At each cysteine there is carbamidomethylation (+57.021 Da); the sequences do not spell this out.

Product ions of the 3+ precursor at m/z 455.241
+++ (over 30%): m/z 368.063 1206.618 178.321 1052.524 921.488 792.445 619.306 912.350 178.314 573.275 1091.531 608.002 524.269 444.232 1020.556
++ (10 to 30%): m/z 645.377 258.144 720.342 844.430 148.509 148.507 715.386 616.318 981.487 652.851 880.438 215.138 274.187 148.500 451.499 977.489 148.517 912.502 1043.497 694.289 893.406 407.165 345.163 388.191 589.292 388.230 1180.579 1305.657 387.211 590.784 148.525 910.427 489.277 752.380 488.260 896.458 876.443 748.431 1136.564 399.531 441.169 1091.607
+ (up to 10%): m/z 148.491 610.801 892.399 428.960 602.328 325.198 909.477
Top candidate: KQNTRFEVADR 99%
PTMs: none
Bond coverage: 8 of 10
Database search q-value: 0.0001
Order not fixed by the main ion series: K1-Q2, A9-D10
Matched peaks: 1206.62: c10 | 921.49: c7 | 792.45: c6 | 573.28: z5 | 1091.53: z9 | 444.23: z4 | 1020.56: c8 | 645.38: c5 | 720.34: z6 | 274.19: c2 | 977.49: z8 | 345.16: z3 | 589.29: y5 | 388.23: c3 | 489.28: c4 | 876.44: z7

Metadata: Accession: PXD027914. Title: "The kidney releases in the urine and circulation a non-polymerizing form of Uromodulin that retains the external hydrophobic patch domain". The sample: organism: Homo sapiens; method: Orbitrap Fusion Lumos, trypsin digest, EThcD. Peptides were produced with trypsin as the protease. Frag. method: EThcD.